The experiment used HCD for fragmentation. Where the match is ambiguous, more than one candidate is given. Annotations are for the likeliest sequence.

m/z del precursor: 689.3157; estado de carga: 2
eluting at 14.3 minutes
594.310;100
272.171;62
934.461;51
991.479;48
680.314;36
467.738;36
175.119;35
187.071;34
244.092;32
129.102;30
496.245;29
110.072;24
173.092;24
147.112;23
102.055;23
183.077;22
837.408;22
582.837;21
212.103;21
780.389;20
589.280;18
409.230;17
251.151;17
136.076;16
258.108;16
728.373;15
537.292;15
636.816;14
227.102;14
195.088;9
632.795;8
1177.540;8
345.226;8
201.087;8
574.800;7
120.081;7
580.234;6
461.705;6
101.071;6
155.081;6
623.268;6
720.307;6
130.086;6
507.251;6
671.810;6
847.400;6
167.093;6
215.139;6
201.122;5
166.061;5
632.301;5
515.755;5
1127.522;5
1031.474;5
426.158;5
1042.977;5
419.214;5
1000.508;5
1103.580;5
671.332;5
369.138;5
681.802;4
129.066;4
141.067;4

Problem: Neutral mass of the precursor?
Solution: 1376.617 Da, i.e. (m/z − 1.00728) × 2.

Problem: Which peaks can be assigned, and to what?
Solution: {"175.119": "y1", "272.171": "y2", "409.230": "y3", "537.292": "y5", "594.310": "y6", "780.389": "y7", "837.408": "y8", "934.461": "y9", "467.738": "y9 2+", "991.479": "y10", "496.245": "y10 2+", "1177.540": "y12", "589.280": "y12 2+", "201.087": "b2", "258.108": "b3", "183.077": "b2-H2O", "369.138": "b4-H2O", "426.158": "b5-H2O", "580.234": "b7-H2O", "102.055": "a1", "173.092": "a2", "680.314": "p-H2O 2+", "101.071": "int. AG-CO", "129.066": "int. AG", "155.081": "int. GP", "187.071": "int. GE", "212.103": "int. GPG", "244.092": "int. GEG", "110.072": "imm(H)"}

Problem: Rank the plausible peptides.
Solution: EAGEGPGWGGAHPR
P(correct): 0.99

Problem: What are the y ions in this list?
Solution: y1, y2, y3, y5, y6, y7, y8, y9, y10 and y12.